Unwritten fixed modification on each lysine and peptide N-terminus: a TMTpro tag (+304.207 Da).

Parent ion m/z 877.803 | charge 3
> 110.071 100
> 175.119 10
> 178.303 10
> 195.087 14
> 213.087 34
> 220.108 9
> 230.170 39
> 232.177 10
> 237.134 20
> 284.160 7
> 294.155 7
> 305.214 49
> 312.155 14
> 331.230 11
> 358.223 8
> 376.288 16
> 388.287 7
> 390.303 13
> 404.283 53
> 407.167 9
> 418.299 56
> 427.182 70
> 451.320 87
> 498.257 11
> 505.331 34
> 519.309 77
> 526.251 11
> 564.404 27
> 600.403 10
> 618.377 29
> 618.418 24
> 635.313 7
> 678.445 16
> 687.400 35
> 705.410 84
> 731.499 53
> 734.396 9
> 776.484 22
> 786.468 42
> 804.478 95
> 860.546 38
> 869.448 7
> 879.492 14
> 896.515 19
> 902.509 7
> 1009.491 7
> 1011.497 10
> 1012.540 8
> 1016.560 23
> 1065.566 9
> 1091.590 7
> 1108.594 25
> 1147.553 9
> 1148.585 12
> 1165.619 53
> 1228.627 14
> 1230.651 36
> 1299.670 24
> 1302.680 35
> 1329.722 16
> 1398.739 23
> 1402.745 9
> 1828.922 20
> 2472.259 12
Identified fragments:
- 110.071: imm. H
- 804.478: b5
- 451.320: y1
- 705.410: b4
- 519.309: b2
- 427.182: int. PDVD
- 404.283: b1
- 1165.619: y7
- 305.214: intact tag
- 786.468: b5-H2O
- 1230.651: b9
- 687.400: b4-H2O
- 1302.680: y8
- 213.087: int. PD
- 618.377: b3
- 564.404: y2
- 1108.594: y6
- 1016.560: b7
- 776.484: a5
- 237.134: int. VH
- 896.515: y4
- 678.445: y3
- 376.288: a1
- 1329.722: b10
- 195.087: int. HG
- 312.155: int. VPD
- 879.492: y4-NH3
- 1148.585: y7-NH3
- 526.251: int. PDVDV
- 407.167: int. HGPD
- 284.160: int. SVP
- 294.155: int. VHG
Proposed sequence: VDVSVPDVDVHGPDW(diox)NLK
Certainty: highly likely
Monoisotopic mass: 2630.3837 Da; Explained intensity: 69%; Bond coverage: 14 of 17; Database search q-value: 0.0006; Precursor neutral mass: 2630.387 Da

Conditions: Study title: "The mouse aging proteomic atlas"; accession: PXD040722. Source organism: Mus musculus. Sample conditions: strain: C57BL/6J; genotype: wild type; mixed in run: ages 6, 15, 24 and 30 months. The sample was digested using trypsin. The measurements were made on Orbitrap Fusion Lumos.